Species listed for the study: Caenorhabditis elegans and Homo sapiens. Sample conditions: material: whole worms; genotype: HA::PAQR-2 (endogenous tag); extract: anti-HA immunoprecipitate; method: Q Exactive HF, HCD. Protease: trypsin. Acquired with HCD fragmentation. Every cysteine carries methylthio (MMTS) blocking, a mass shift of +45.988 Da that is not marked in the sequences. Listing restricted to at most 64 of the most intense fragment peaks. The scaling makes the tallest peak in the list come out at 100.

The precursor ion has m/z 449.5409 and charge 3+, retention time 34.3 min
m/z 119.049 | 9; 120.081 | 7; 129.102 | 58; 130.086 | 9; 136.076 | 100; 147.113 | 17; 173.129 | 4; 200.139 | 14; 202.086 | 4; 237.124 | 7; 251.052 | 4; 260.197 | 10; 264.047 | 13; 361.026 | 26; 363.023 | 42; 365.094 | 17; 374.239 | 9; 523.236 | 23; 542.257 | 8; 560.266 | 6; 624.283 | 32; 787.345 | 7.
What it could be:
1) AKDSGTYTCNIK, probability 0.99
PTMs: only the fixed ones | Elemental formula: C55H91N15O20S2 | Calculated mass: 1345.6006 Da | Precursor mass error: +0.2 ppm | Cleavages seen: 7 of 11 | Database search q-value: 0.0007 | Precursor neutral mass: 1345.601 Da | Order not fixed by the main ion series: A1-K2, D3-T6
Peak assignments: y1 147.113 | y2 260.197 | y3 374.239 | y4 523.236 | y5 624.283 | y6 787.345 | b2 200.139 | b6 560.266 | y1-18 129.102 | y1-17 130.086 | b6-18 542.257 | int(TC) 251.052 | int(CN) 264.047 | int(TCN) 365.094 | Imm-Y 136.076